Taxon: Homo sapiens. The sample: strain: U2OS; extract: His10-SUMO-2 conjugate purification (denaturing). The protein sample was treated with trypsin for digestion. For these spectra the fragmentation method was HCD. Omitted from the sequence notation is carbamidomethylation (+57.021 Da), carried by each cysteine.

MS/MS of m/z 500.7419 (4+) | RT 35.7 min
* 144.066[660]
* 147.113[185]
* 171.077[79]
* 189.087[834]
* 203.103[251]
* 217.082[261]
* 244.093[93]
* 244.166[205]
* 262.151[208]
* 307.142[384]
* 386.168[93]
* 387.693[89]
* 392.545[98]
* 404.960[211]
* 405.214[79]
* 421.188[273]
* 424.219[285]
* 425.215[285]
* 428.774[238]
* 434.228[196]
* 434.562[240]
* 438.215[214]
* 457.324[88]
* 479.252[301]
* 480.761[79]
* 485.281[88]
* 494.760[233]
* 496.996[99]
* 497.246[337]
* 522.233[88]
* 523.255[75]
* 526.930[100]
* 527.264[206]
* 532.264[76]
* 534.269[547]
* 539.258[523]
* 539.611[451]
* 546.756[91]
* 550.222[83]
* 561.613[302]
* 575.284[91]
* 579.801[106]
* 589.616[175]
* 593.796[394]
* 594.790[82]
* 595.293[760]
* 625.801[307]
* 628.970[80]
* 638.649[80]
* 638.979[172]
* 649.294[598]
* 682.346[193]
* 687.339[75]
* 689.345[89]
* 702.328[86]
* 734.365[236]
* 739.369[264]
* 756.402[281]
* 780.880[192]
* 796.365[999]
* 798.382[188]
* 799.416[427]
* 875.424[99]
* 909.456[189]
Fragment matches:
  147.11 y1
  189.09 a2
  203.10 internal-TT
  217.08 b2
  307.14 y2
  421.19 y3
  527.26 b13 3+
  534.27 y4
  561.61 y13 3+
  593.80 b10-H2O 2+
  595.29 y14 3+
  628.97 y15 3+
  649.29 y5
  734.37 y11 2+
  796.37 y6
  798.38 y12 2+
  909.46 y7
Interpretation: DTTSQHRQHLFDLNCK
How sure: firm
Formula: C83H130N28O28S
Calculated mass: 1998.9330 Da
Mass error: +2.7 ppm
From protein: PHD finger protein 3 (PHF3, Q92576)
Residues: 1104-1119
Species: Homo sapiens
Neutral mass: 1998.938 Da